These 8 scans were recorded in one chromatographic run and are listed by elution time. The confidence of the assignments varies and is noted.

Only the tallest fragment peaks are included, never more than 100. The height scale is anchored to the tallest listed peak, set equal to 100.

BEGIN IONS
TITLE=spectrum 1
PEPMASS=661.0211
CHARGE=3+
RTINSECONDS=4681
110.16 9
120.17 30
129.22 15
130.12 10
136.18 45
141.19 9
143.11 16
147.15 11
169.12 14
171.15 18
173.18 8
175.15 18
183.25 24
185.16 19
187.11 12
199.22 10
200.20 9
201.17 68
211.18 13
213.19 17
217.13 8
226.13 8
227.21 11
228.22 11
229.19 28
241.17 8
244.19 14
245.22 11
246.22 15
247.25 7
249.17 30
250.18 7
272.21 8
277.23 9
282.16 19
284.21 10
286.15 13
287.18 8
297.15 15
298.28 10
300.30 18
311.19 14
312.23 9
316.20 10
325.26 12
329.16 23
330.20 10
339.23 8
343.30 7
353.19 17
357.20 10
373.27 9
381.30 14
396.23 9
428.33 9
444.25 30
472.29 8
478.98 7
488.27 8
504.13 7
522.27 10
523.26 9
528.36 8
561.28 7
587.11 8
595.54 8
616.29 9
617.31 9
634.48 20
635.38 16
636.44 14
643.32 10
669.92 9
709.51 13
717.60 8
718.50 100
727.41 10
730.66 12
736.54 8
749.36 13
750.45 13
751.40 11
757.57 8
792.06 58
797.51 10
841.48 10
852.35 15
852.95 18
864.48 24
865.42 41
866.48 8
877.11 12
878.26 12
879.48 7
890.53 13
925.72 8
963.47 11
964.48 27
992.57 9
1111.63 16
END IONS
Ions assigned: y1 +K (147.15), y2 +V (246.22), y4 +PT (444.25), y6 +YW[+3.9949] (797.51), y7 +K (925.72), y9 +AD (1111.63), y12++ +AGV (669.92), y13++ +P (718.50), y14++ +F (792.06), y15++ +V (841.48), y16++ +A (877.11), b2 +EV (229.19), b3 +A (300.30), b6 +VFP (643.32), b2-H2O (211.18), b3-H2O (282.16), b4-H2O (381.30), a2 (201.17), a3 (272.21), b5-H2O or y14+++ (528.36), y5 or y11++ (634.48), F immonium (120.17), Y immonium (136.18)
Potential peptides:
1. EVAVFPAGVADKYW[+3.9949]PTVK (confidence 90%)
Molecular formula: C94H141N21O26
Matched intensity: 37%
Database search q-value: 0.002

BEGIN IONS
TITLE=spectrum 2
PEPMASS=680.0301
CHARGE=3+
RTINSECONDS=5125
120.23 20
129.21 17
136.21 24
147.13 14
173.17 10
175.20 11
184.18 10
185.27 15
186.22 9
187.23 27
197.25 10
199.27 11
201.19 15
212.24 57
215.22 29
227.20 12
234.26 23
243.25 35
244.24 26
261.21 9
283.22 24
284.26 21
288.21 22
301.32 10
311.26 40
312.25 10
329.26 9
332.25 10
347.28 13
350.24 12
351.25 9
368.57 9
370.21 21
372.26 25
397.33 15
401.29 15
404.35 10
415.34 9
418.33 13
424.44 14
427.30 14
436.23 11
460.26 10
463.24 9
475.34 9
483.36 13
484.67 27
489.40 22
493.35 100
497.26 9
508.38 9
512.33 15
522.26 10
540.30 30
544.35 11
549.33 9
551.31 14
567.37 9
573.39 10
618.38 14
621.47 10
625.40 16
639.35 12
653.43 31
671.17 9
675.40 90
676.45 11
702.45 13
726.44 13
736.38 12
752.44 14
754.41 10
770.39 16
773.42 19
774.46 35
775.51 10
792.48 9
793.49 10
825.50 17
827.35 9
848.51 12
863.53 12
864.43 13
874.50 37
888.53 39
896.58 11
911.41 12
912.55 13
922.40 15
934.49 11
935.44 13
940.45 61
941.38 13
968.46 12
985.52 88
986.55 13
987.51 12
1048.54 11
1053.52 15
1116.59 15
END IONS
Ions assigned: y1 +K (147.13), y2 +S (234.26), y3 +L (347.28), y4 +A (418.33), y5 +A (489.40), y6 +E (618.38), y7 +G (675.40), y8 +V (774.46), y9 +N (888.53), y10 +P (985.52), y10++ (493.35), y18++ (934.49), b4 (397.33), b5 +E[+14.0157] (540.30), b6 +I (653.43), b7 +T (754.41), b8 +A (825.50), b9 +D (940.45), b10 +I (1053.52), y3-H2O (329.26), y4-NH3 (401.29), b5-H2O (522.26), b7-H2O (736.38), a5 (512.33), a6 (625.40), a7 (726.44), y7 13C (676.45), b9 13C (941.38), y10 13C (986.55)
Potential peptides:
1. LGPEE[+14.0157]ITADIPNVGEAALSK (confidence 70%)
2. LGPE[+14.0157]EITADIPNVGEAALSK (confidence 15%)
3. something else (confidence 15%)
Positional isomers that this scan does not fully resolve.

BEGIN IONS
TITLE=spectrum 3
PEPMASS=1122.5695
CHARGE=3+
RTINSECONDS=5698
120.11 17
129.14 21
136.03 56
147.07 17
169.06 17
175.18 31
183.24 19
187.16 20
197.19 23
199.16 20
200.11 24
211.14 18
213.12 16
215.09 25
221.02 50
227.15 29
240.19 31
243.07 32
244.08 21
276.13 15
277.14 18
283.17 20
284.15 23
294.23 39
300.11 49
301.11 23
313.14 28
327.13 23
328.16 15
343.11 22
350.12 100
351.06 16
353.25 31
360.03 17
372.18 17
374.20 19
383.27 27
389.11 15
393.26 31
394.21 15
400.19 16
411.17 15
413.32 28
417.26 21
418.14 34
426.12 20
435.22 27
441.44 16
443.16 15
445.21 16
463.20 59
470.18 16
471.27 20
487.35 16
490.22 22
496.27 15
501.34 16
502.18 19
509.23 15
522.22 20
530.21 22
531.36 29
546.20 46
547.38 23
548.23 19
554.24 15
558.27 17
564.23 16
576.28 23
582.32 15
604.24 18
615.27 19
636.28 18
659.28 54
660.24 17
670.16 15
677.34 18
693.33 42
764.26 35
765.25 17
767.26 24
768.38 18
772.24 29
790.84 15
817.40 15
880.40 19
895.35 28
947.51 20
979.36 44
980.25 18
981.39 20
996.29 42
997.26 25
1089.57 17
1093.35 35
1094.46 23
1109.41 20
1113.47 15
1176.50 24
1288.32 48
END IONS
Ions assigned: y1 +K (147.07), y2 +F (294.23), y3 +V (393.26), y4 +E (522.22), y5 +N (636.28), y6 +G (693.33), y7 +A (764.26), y8 +M (895.35), y9 +T (996.29), y10 +L (1109.41), y19++ (1089.57), y23++ (1288.32), b2 +YG (221.02), b3 +E (350.12), b4 +L (463.20), b5 +L (576.28), b6 +T (677.34), y2-H2O (276.13), y2-NH3 (277.14), b4-H2O (445.21), b5-H2O (558.27), b6-H2O (659.28), F immonium (120.11), Y immonium (136.03), b3 13C (351.06), b6-H2O 13C (660.24), y7 13C (765.25), y9 13C (997.26)
Potential peptides:
1. YGELLTLPNADRVNPDNPIYLTMAGNEVFK isolated at M+1 (confidence 95%)
Molecular formula: C151H234N38O47S
Matched intensity: 36%
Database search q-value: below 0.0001

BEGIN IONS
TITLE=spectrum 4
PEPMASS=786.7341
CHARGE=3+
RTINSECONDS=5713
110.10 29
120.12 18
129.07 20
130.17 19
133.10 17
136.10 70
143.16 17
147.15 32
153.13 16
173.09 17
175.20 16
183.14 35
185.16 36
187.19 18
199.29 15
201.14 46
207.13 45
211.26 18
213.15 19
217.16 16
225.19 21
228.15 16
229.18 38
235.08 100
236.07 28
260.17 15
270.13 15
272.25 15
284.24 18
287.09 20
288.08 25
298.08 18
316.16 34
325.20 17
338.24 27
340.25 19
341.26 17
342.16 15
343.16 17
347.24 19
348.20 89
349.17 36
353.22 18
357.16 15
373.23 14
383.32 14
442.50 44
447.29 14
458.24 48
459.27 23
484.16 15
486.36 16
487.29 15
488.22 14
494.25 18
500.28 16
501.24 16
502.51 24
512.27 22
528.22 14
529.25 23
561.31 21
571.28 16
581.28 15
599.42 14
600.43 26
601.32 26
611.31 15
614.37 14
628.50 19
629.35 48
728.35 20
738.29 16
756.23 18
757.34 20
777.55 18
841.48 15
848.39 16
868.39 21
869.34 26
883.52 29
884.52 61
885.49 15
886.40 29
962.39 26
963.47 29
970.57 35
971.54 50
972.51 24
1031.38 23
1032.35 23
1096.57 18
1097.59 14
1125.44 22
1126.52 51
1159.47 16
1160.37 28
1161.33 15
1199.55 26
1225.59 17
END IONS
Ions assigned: y1 +K (147.15), y2 +I (260.17), y3 +L (373.23), y5 +LN (600.43), y8 +PSV (883.52), y8++ (442.50), y9 +S (970.57), b2 +GN[+0.9840] (173.09), b3 +D (288.08), b7 (756.23), b8 +L (869.34), b10 +YQ (1160.37), b11++ +P (629.35), y1-H2O (129.07), b3-H2O (270.13), b13++ or b7-H2O (738.29), H immonium (110.10), Y immonium (136.10), b10 13C (1161.33)
Potential peptides:
1. GN[+0.9840]DMISHLYQPMSPSVLNLIK (confidence 75%)
2. GNDMISHLYQPMSPSVLN[+0.9840]LIK (confidence 20%)
Positional isomers that this scan does not fully resolve.

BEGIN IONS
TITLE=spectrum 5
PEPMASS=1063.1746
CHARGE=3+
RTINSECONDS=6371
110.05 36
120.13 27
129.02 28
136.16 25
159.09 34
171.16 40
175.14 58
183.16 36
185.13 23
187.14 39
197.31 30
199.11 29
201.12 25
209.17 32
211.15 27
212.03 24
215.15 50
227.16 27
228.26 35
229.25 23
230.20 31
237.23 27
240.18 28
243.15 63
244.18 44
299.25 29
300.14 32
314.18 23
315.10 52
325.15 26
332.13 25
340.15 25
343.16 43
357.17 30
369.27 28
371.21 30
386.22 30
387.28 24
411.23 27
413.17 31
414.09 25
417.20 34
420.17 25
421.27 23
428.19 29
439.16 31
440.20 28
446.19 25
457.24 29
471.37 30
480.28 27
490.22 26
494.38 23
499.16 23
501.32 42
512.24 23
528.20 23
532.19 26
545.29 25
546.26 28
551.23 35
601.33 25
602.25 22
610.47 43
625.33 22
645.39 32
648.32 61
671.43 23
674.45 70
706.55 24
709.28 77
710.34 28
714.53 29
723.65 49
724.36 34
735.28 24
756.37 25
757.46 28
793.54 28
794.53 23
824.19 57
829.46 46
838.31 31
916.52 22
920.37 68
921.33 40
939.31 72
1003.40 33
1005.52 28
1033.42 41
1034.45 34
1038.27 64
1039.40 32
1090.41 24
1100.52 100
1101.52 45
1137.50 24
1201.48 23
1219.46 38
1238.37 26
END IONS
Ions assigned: y1 +R (175.14), y3 +MN (420.17), y4 +M (551.23), y6 +GT (709.28), y7 +D (824.19), y8 +D (939.31), y9 +V (1038.27), y10 +V (1137.50), y11 +T (1238.37), y13++ +LC[+57.0215] (756.37), b3 +RGT (315.10), b5 +SV (501.32), b6 +F (648.32), b7 +S (735.28), b10 +GQI (1033.42), b11 +G (1090.41), b12 +E (1219.46), b12++ (610.47), b13++ +Q (674.45), b17++ (838.31), b12-H2O (1201.48), a1 (129.02), a10 (1005.52), b9 or y17++ (920.37), F immonium (120.13), y6 13C (710.34), b10 13C (1034.45), y9 13C (1039.40)
Potential peptides:
1. RGTSVFSGQIGEQVASALC[+57.0215]TVVDDGTMMNR isolated at M+1 (confidence 99%)
Molecular formula: C130H216N40O47S3
Matched intensity: 34%
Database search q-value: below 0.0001

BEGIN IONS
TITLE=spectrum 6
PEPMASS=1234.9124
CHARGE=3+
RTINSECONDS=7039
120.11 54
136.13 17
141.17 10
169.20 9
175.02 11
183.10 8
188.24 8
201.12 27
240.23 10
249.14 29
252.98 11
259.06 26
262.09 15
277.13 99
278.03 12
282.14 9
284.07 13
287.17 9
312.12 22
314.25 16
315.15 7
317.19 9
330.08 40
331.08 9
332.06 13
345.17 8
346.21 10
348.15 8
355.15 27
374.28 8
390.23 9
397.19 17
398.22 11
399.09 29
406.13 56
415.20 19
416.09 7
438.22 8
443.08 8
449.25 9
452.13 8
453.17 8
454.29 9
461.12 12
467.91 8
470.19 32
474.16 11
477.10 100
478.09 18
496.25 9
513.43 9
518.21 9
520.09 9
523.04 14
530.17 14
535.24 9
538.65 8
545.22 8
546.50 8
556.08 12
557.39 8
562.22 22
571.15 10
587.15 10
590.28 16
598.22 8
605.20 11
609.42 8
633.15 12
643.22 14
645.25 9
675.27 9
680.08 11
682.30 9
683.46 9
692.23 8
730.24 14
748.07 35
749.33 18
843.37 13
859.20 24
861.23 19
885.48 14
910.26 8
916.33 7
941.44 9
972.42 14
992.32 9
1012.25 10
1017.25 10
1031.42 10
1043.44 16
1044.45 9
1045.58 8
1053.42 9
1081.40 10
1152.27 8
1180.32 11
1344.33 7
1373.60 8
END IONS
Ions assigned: y1 +R (175.02), y2 +S (262.09), y3 +H (399.09), y4 +M (530.17), y5 +L (643.22), y7 +SE (859.20), y8 +L (972.42), y9 +A (1043.44), y12 +AC[+57.0215]V (1373.60), b2 +FE (277.13), b3 +E (406.13), b4 +A (477.10), b5 +I (590.28), b2-H2O (259.06), a2 (249.14), a5 (562.22), a9 (916.33), a10 (1031.42), y16++ or b16++ (885.48), F immonium (120.11), Y immonium (136.13), b4 13C (478.09), y9 13C (1044.45)
Potential peptides:
1. FEEAIPAADDYDLYGVYPAIDAC[+57.0215]VALSELMHSR isolated at M+1 (confidence 90%)
Molecular formula: C165H245N39O54S2
Matched intensity: 41%
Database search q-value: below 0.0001

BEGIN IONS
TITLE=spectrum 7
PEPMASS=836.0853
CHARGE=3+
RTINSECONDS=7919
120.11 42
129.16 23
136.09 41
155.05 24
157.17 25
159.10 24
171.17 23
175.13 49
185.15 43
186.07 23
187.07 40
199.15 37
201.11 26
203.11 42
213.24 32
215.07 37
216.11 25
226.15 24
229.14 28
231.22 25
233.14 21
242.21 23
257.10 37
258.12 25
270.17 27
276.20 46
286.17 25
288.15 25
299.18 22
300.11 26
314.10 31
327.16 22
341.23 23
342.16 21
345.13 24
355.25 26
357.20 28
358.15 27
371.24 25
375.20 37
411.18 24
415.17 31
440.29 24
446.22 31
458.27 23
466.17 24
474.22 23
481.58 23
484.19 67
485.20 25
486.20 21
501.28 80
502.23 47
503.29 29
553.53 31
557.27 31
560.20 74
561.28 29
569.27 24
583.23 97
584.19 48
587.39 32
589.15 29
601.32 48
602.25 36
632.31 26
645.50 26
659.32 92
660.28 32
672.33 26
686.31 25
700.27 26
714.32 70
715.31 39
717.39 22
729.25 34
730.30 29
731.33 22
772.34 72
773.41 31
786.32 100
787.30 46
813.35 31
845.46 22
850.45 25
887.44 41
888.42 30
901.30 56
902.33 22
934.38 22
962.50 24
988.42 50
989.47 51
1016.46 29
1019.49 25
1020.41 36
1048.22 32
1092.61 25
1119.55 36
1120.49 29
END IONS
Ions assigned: y1 +R (175.13), y2 +T (276.20), y3 +V (375.20), y4 +A (446.22), y5 +N (560.20), y6 +V (659.32), y7 +I (772.34), y8 +D (887.44), y9 +T (988.42), y10 +M (1119.55), b2 +[+42.0106]-VD (257.10), b4 +TG (415.17), b6 +SV (601.32), b7 +L (714.32), b8 +V (813.35), y3-H2O (357.20), a2 (229.14), y5 13C (561.28), y6 13C (660.28), b7 13C (715.31), y7 13C (773.41), y10 13C (1120.49)
Potential peptides:
1. [+42.0106]-VDTGSVLVESAGETMTDIVNAVTR (confidence 90%)
Molecular formula: C104H176N28O41S
Matched intensity: 28%
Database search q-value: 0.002

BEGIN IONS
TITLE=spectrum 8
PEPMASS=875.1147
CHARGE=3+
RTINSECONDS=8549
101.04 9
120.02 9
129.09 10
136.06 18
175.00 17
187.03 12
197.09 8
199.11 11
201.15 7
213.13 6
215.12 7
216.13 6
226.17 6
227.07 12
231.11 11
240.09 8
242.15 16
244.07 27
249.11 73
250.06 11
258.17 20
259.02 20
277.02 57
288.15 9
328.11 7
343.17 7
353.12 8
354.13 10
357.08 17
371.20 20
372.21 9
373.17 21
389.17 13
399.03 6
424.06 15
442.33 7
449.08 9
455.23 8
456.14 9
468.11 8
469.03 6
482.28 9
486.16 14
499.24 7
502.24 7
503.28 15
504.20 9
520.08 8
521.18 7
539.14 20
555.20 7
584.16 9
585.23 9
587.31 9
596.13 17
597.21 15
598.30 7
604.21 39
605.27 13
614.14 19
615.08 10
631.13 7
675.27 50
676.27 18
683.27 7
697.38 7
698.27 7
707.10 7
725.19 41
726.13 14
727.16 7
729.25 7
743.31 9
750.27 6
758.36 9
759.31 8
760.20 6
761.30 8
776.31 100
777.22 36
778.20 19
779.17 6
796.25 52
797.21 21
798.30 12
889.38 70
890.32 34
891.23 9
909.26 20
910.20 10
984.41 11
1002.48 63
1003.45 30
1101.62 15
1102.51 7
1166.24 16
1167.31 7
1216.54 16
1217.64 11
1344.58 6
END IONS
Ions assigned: y1 +R (175.00), y2 +L (288.15), y3 +T (389.17), y4 +N (503.28), y5 +T (604.21), y6 +A (675.27), y7 +T (776.31), y8 +I (889.38), y9 +L (1002.48), y10 +V (1101.62), y11 +D (1216.54), y12 +Q (1344.58), y13++ +L (729.25), b2 +[+42.0106]-AY (277.02), b3 +F (424.06), b4 +D (539.14), b5 +G (596.13), b6 +E (725.19), b7 +A (796.25), b8 +I (909.26), y4-NH3 (486.16), b6-H2O (707.10), a2 (249.11), F immonium (120.02), Y immonium (136.06), y5 13C (605.27), y6 13C (676.27), b6 13C (726.13), y7 13C (777.22), b7 13C (797.21), y8 13C (890.32), b8 13C (910.20), y9 13C (1003.45), y10 13C (1102.51), y11 13C (1217.64)
Potential peptides:
1. [+42.0106]-AYFDGEAIQELQDVLITATNTLR (confidence 85%)
2. something else (confidence 15%)
Molecular formula: C116H183N29O40
Matched intensity: 59%
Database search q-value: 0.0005

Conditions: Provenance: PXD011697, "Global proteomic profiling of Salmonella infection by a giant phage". Organism of origin: Salmonella phage SPN3US. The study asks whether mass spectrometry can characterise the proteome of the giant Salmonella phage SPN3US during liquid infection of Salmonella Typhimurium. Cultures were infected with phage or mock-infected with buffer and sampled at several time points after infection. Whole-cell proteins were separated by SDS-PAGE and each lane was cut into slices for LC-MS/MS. Sample details: material: cells; medium: M9CA medium with glucose. The proteins underwent trypsin digestion. Instrument for these spectra: Orbitrap Fusion Lumos. Low-resolution MS/MS; allow 0.5 m/z on fragment masses.